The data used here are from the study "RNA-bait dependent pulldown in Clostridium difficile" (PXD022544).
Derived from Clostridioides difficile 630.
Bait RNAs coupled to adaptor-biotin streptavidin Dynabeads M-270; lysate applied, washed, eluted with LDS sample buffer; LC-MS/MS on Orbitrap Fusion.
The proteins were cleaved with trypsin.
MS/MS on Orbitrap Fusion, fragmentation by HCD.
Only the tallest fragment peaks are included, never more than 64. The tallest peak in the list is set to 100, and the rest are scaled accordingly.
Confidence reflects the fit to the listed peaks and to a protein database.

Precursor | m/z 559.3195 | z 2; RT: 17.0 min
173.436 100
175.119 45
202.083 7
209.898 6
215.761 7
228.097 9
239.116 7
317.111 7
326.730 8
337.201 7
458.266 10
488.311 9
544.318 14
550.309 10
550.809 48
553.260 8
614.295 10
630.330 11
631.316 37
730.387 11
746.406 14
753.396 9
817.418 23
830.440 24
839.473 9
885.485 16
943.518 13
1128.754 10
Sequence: SKREESLIR (95%)
Modifications: none; Monoisotopic mass: 1116.6251 Da; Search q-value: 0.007; From protein: RNA-binding protein KhpB (jag, Q181S9); Organism: Clostridioides difficile
Identified fragments:
  175.12 y1
  488.31 y4
  550.31 parent-H2O^2
  550.81 parent-NH3^2
  630.33 b5
  746.41 y6
  830.44 b7
  885.49 y7-NH3
  943.52 b8